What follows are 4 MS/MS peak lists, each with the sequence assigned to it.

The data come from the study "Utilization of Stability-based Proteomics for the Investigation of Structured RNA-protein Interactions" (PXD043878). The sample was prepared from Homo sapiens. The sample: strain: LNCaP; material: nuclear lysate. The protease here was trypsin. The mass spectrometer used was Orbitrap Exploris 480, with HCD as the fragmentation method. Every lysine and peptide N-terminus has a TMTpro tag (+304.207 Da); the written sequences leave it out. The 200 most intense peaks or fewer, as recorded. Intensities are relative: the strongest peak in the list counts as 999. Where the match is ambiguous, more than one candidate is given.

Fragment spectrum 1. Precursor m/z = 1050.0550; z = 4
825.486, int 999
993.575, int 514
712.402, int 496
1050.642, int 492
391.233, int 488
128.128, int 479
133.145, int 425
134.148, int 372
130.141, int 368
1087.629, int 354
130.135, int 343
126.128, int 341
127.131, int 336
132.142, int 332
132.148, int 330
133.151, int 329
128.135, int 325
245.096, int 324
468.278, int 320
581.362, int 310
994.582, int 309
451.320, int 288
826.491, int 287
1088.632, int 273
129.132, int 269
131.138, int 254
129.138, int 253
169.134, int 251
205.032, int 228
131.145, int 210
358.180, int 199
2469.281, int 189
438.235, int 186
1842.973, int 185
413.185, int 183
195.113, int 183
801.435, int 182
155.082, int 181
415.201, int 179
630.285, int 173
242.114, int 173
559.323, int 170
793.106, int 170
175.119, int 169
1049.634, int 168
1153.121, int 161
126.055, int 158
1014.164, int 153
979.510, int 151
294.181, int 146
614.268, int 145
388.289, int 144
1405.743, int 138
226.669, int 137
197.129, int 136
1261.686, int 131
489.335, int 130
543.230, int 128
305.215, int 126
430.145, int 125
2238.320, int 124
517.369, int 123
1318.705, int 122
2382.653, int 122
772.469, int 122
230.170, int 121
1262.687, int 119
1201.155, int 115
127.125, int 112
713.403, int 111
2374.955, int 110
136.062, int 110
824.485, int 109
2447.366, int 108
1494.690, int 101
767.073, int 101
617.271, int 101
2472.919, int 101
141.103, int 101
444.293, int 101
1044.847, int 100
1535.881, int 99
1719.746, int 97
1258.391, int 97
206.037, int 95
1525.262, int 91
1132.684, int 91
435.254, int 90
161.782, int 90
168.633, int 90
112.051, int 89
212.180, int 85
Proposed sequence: YLMLPAPM[+15.9949]LGSAETPPPVPAPGSPVSGSSPFATQVGVIR picked at isotope +1
Estimated confidence: 0.90
Cleavages seen: 15 of 38; Organism: Homo sapiens
Peak identities: tag reporter = 126.128; tag reporter = 127.125; tag reporter = 127.131; tag reporter = 128.128; tag reporter = 128.135; tag reporter = 129.132; tag reporter = 129.138; tag reporter = 130.135; tag reporter = 130.141; tag reporter = 131.138; tag reporter = 131.145; tag reporter = 132.142; tag reporter = 132.148; tag reporter = 133.145; tag reporter = 133.151; tag reporter = 134.148; y1 = 175.119; int(PGS) = 242.114; int(PPV) = 294.181; cleaved tag = 305.215; int(PM[+15.9949]L) = 358.180; int(PPPV) = 391.233; int(PAPM[+15.9949]) = 413.185; int(PM[+15.9949]LG) = 415.201; int(PGSPV) = 438.235; y4 = 444.293; b1 = 468.278; int(PPPVPA) = 559.323; b2 = 581.362; b3 = 712.402; b3 13C = 713.403; y7 = 772.469; y16(2+) = 801.435; b4 = 825.486; b4 13C = 826.491; b6 = 993.575; b6 13C = 994.582; y10 = 1087.629; y10 13C = 1088.632; y25(2+) = 1201.155; y12 = 1261.686; y12 13C = 1262.687; y13 = 1318.705; y14 = 1405.743; y19 = 1842.973

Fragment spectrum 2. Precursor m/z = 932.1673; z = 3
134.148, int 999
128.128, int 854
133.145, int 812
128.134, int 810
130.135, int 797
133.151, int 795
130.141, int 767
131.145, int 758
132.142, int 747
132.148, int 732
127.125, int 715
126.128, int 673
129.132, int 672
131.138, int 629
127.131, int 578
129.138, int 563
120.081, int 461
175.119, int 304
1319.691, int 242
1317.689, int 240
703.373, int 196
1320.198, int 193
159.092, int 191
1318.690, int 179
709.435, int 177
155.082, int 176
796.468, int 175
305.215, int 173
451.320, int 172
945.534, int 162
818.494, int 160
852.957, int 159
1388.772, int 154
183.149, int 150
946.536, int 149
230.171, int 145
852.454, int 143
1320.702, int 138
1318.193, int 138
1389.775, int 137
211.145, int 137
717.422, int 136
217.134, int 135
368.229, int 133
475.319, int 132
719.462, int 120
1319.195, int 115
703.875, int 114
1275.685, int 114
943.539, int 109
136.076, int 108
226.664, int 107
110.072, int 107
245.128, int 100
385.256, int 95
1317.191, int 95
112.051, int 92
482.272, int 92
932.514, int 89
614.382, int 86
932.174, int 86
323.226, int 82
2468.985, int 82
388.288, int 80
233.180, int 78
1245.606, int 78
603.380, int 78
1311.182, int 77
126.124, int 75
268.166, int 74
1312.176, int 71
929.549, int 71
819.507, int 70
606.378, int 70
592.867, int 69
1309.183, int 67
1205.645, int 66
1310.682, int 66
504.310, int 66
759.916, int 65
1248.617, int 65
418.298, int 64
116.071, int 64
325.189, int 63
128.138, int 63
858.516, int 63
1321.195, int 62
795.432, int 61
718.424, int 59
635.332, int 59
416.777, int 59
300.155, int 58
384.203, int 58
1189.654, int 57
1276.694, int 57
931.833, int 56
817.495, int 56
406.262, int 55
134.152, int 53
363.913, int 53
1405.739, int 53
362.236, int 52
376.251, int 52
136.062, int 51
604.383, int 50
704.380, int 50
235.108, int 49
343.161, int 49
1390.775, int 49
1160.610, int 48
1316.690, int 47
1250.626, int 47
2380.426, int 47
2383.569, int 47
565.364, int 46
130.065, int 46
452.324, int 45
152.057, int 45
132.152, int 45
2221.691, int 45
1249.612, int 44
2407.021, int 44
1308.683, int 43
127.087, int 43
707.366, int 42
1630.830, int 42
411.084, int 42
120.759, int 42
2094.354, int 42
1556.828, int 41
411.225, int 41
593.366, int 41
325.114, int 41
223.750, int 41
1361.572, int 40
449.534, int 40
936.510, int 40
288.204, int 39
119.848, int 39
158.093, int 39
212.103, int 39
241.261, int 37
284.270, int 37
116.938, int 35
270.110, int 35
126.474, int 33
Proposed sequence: GLPFRATENDIANFFSPLNPIR picked at isotope +1
Estimated confidence: 0.90
Cleavages seen: 12 of 21; Organism: Homo sapiens
Peak identities: F immonium = 120.081; tag reporter = 126.124; tag reporter = 126.128; tag reporter = 127.125; tag reporter = 127.131; tag reporter = 128.128; tag reporter = 128.134; tag reporter = 128.138; tag reporter = 129.132; tag reporter = 129.138; tag reporter = 130.135; tag reporter = 130.141; tag reporter = 131.138; tag reporter = 131.145; tag reporter = 132.142; tag reporter = 132.148; tag reporter = 132.152; tag reporter = 133.145; tag reporter = 133.151; tag reporter = 134.148; tag reporter = 134.152; y1-NH3 = 158.093; y1 = 175.119; y2 = 288.204; int(DIA) = 300.155; cleaved tag = 305.215; int(PLN) = 325.189; int(NDI) = 343.161; b1 = 362.236; y3-NH3 = 368.229; y3 = 385.256; b2 = 475.319; y4-NH3 = 482.272; b10(2+) = 703.373; b10(2+) 13C = 703.875; b10(2+) 13C2 = 704.380; y6 = 709.435; b11(2+) = 759.916; b12(2+) = 795.432; y7 = 796.468; b13(2+) = 852.454; b13(2+) 13C = 852.957; b5-NH3 = 858.516; b6-NH3 = 929.549; parent(3+) = 931.833; parent(3+) 13C = 932.174; parent(3+) 13C2 = 932.514; y8 = 943.539; y11 = 1275.685; y11 13C = 1276.694; y12 = 1388.772; y12 13C = 1389.775; y12 13C2 = 1390.775; b10 = 1405.739

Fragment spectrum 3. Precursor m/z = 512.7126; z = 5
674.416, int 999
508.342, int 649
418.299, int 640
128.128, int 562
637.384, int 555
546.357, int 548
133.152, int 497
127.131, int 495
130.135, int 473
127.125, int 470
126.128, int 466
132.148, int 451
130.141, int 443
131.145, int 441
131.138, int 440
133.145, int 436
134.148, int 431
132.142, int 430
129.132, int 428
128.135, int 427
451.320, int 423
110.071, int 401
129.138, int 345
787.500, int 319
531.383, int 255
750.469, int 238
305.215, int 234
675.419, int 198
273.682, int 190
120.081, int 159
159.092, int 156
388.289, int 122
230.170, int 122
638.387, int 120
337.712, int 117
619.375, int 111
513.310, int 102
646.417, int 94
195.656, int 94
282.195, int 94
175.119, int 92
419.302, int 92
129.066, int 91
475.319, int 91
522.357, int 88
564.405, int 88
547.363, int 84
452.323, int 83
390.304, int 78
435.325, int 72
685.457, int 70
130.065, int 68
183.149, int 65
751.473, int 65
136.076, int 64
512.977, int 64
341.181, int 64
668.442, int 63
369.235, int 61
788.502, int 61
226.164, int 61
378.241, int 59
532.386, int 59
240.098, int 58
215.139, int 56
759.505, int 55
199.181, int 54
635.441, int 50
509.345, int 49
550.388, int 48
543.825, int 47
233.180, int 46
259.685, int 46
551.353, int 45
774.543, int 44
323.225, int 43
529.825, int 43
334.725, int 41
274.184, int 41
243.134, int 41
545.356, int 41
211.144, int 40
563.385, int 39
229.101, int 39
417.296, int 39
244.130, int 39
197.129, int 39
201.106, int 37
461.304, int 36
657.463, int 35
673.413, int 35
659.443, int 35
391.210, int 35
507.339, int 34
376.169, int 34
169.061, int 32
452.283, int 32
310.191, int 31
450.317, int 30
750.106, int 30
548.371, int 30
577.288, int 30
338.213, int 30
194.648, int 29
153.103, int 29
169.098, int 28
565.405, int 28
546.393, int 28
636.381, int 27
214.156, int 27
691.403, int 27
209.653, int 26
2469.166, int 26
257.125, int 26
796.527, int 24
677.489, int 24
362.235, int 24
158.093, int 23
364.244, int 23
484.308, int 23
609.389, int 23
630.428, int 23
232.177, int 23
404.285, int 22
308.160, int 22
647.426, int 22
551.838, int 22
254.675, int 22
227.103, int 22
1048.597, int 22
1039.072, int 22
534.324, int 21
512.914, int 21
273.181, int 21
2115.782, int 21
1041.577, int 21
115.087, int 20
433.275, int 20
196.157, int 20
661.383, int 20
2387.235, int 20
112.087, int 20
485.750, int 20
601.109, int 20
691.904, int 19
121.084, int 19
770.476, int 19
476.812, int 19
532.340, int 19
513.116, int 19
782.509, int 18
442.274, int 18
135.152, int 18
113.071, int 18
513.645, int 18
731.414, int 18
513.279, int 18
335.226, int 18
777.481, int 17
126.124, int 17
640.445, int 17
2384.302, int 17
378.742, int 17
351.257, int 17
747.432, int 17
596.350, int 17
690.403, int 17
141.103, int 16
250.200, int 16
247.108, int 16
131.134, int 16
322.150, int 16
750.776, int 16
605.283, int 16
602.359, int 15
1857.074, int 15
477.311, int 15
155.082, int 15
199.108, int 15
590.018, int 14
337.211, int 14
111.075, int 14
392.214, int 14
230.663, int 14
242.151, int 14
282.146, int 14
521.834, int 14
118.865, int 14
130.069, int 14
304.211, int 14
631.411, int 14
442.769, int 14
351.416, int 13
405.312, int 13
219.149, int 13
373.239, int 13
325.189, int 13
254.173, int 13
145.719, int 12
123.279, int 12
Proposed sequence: LQKALEDAFLAIDAK picked at isotope +1
Estimated confidence: 0.99
Cleavages seen: 7 of 14; Organism: Homo sapiens
Peak identities: F immonium = 120.081; F immonium 13C = 121.084; tag reporter = 126.124; tag reporter = 126.128; tag reporter = 127.125; tag reporter = 127.131; tag reporter = 128.128; tag reporter = 128.135; tag reporter = 129.132; tag reporter = 129.138; tag reporter = 130.135; tag reporter = 130.141; tag reporter = 131.134; tag reporter = 131.138; tag reporter = 131.145; tag reporter = 132.142; tag reporter = 132.148; tag reporter = 133.145; tag reporter = 133.152; tag reporter = 134.148; tag reporter = 135.152; y1(2+) = 226.164; cleaved tag = 305.215; y3-H2O(2+) = 310.191; a1 = 390.304; b1 = 418.299; b1 13C = 419.302; y1 = 451.320; y1 13C = 452.323; y2 = 522.357; b2 = 546.357; b2 13C = 547.363; b2 13C2 = 548.371; y3-H2O = 619.375; y3 = 637.384; y3 13C = 638.387; b6(2+) = 646.417; y4 = 750.469; y4 13C = 751.473

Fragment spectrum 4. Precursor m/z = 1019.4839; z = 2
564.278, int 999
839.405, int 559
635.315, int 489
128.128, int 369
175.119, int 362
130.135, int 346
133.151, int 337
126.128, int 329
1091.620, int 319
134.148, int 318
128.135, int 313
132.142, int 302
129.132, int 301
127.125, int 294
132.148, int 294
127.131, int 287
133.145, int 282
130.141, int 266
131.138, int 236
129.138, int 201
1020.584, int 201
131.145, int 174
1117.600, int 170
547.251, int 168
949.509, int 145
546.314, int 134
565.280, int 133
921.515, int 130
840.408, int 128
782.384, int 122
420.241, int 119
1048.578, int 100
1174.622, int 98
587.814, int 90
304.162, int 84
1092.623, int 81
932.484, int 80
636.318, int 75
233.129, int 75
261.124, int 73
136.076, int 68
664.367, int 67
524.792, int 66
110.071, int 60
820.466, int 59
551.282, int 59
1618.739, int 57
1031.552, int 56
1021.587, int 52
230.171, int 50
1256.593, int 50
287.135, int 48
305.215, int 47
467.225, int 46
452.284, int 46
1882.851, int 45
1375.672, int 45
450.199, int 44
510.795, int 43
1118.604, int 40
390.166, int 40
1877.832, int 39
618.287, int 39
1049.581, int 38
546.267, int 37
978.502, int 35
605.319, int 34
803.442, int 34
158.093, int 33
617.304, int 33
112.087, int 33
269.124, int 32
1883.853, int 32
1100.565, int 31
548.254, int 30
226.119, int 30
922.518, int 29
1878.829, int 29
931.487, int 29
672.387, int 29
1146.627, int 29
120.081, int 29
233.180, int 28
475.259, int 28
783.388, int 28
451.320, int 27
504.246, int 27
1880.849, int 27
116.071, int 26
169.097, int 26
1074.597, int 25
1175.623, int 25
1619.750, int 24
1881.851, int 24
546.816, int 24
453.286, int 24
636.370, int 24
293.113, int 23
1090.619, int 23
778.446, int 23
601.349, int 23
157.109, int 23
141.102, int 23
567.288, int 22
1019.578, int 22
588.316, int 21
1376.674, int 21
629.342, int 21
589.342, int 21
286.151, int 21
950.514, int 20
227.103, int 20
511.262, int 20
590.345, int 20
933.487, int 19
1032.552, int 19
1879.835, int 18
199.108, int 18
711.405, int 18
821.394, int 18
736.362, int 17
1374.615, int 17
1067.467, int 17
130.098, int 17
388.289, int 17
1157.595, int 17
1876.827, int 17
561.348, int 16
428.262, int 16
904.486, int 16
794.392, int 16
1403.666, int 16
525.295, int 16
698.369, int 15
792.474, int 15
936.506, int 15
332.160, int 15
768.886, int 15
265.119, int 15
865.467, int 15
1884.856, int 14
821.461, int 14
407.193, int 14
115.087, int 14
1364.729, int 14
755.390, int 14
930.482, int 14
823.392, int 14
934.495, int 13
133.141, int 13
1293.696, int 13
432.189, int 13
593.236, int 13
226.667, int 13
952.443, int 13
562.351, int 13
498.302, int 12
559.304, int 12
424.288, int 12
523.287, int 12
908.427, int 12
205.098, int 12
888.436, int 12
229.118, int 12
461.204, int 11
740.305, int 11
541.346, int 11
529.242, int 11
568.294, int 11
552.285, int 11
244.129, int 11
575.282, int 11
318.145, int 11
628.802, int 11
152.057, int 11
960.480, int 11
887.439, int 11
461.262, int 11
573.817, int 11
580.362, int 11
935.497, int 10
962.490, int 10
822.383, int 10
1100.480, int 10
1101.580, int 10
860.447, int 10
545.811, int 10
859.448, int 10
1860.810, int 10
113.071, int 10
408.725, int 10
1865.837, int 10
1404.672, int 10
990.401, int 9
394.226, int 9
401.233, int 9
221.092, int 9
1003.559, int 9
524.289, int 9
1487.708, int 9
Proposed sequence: DMIREVC[+47.9847]GFAPYER
Estimated confidence: 0.90
Cleavages seen: 13 of 13; Organism: Homo sapiens
Peak identities: R-NH3 immonium = 112.087; F immonium = 120.081; tag reporter = 126.128; tag reporter = 127.125; tag reporter = 127.131; tag reporter = 128.128; tag reporter = 128.135; tag reporter = 129.132; tag reporter = 129.138; tag reporter = 130.135; tag reporter = 130.141; tag reporter = 131.138; tag reporter = 131.145; tag reporter = 132.142; tag reporter = 132.148; tag reporter = 133.141; tag reporter = 133.145; tag reporter = 133.151; tag reporter = 134.148; Y immonium = 136.076; int(AP-CO) = 141.102; y1-H2O = 157.109; y1-NH3 = 158.093; int(AP) = 169.097; y1 = 175.119; int(GF) = 205.098; int(EV) = 229.118; int(PY-CO) = 233.129; int(PY) = 261.124; int(YE-CO) = 265.119; y2-H2O = 286.151; y2-NH3 = 287.135; int(YE) = 293.113; y2 = 304.162; cleaved tag = 305.215; int(APY) = 332.160; int(PYE) = 390.166; int(MIR) = 401.233; b1 = 420.241; y3-NH3 = 450.199; int(APYE) = 461.204; y3 = 467.225; int(IREV) = 498.302; a2 = 523.287; y4-H2O = 546.267; y4-NH3 = 547.251; y4-NH3 13C = 548.254; b2 = 551.282; b2 13C = 552.285; y4 = 564.278; y4 13C = 565.280; y5-H2O = 617.304; y5-NH3 = 618.287; b8(2+) = 628.802; y5 = 635.315; y5 13C = 636.318; a3 = 636.370; b3 = 664.367; y6 = 782.384; y6 13C = 783.388; a4 = 792.474; b4-NH3 = 803.442; b4 = 820.466; y7-H2O = 821.394; y7-NH3 = 822.383; y7 = 839.405; y7 13C = 840.408; a5 = 921.515; a5 13C = 922.518; b5-NH3 = 932.484; b5-NH3 13C = 933.487; b5-NH3 13C2 = 934.495; b5-NH3 13C3 = 935.497; b5 = 949.509; b5 13C = 950.514; y8 = 990.401; a6 = 1020.584; a6 13C = 1021.587; b6-NH3 = 1031.552; b6-NH3 13C = 1032.552; b6 = 1048.578; b6 13C = 1049.581; b8 = 1256.593; y11 = 1374.615; a9 = 1375.672; a9 13C = 1376.674; b9 = 1403.666; b9 13C = 1404.672; y12 = 1487.708; y13 = 1618.739; y13 13C = 1619.750